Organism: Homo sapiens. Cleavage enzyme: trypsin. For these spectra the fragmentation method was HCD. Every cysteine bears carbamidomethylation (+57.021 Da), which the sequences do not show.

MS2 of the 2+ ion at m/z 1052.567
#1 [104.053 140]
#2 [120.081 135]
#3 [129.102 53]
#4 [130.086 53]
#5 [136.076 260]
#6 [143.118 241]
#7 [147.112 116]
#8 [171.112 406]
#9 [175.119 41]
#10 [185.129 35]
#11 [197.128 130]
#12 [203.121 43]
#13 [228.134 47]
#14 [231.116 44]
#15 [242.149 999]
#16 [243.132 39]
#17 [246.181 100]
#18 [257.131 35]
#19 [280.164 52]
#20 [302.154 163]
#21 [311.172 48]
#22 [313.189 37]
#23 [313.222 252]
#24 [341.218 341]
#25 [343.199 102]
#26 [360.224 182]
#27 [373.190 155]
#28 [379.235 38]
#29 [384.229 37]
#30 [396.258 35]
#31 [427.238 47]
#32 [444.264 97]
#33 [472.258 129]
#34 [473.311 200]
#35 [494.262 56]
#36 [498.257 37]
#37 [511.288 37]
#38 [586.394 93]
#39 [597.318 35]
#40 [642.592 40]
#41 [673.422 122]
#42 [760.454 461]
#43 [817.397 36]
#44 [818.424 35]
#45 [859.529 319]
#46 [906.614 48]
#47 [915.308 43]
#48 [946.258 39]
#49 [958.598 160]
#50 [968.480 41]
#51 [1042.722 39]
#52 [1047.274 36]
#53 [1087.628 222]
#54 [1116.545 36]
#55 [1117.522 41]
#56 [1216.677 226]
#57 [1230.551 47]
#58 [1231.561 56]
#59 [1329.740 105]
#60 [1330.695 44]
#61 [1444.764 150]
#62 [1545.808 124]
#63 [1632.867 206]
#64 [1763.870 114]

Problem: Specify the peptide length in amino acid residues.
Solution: 20 residues in total.

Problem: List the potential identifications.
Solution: {"GLAVMSTDLEEVVSSILNVK": 0.99}

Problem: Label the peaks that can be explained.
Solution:
immonium M	104.053
y1-H2O	129.102
y1-NH3	130.086
a2	143.118
y1	147.112
b2	171.112
internal LA	185.129
internal VM-CO	203.121
internal LN	228.134
internal VM	231.116
b3	242.149
internal LE	243.132
y2	246.181
internal AVM	302.154
a4	313.222
b4	341.218
y3-NH3	343.199
y3	360.224
a5	444.264
b5	472.258
y4	473.311
y5	586.394
y6	673.422
y7	760.454
y8	859.529
y9	958.598
y10	1087.628
y11	1216.677
y15	1632.867

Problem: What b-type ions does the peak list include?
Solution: b2, b3, b4 and b5.

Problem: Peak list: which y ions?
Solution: y1, y2, y3, y4, y5, y6, y7, y8, y9, y10, y11 and y15.

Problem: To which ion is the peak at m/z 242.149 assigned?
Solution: Peak at m/z 242.149, assigned b3: the first 3 residues (GLA), charge 1+.